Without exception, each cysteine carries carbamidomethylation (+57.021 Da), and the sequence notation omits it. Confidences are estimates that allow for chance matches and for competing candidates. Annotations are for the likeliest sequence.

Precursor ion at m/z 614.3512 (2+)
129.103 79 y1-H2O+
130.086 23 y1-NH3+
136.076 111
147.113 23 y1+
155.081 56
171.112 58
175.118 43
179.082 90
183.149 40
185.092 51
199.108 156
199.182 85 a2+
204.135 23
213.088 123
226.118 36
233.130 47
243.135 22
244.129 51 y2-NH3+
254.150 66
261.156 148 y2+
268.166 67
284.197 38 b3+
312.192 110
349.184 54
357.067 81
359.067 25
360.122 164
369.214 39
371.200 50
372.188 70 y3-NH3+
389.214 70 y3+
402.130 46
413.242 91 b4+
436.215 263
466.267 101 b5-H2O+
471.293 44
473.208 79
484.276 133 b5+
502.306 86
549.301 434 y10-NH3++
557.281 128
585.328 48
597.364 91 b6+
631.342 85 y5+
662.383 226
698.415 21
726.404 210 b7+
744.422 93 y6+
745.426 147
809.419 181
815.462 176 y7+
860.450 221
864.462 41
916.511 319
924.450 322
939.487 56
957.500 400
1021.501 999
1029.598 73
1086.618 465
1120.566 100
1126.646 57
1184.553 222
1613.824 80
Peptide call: LLGEAIELQNK - 40%; alternatively LLGEAIEQLNK - 30%; alternatively another sequence or form - 30%
Two adjacent residues could be the other way round.
Neutral mass: 1226.688 Da

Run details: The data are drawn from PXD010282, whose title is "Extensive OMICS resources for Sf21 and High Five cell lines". The study covers Spodoptera frugiperda and Trichoplusia ni. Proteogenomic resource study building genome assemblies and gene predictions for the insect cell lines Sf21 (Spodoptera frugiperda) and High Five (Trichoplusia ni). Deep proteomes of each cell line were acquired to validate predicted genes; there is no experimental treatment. Experimental condition: strain: High Five; material: cells; extract: tryptic peptides, high pH reversed-phase prefractionated; method: MaxQuant Andromeda peak list, HCD FTMS. Cleaved with trypsin. Where isotope peaks gave a fragment's charge, it was converted to its singly charged m/z.